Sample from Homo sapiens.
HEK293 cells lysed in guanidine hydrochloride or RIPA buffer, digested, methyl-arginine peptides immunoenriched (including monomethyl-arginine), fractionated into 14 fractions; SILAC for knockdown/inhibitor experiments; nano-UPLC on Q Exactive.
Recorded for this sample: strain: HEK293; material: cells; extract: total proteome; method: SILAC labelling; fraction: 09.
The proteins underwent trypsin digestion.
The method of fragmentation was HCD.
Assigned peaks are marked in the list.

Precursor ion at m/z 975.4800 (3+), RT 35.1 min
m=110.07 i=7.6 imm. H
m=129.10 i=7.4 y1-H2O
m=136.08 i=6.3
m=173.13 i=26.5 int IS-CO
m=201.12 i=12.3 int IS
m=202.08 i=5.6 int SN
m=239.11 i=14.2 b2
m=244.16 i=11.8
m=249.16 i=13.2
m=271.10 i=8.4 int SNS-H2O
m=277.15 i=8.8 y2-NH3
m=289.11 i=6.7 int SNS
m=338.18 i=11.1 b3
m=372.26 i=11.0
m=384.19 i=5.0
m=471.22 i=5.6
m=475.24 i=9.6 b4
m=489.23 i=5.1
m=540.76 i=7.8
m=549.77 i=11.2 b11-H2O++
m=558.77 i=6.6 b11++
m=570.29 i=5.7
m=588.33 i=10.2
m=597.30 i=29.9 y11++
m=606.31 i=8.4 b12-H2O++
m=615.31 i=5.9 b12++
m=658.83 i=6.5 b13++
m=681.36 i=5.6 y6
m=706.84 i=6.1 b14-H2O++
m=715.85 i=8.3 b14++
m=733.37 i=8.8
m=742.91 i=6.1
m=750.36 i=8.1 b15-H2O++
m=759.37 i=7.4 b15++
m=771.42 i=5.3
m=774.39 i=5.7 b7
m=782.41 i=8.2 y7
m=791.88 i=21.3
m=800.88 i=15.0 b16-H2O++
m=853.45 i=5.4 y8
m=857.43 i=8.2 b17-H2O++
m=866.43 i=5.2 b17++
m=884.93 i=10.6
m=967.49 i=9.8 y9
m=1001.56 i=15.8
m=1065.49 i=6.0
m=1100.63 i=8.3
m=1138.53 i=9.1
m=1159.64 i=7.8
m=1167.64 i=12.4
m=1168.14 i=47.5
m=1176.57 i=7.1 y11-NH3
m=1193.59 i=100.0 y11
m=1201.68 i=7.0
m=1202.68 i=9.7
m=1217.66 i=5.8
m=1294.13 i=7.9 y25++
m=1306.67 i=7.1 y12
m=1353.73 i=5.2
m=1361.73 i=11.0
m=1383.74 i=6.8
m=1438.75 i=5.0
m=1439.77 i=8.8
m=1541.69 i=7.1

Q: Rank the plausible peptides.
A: THVHIGEGPSTISNSTIPENATSSGRFK
Assignment confidence: confident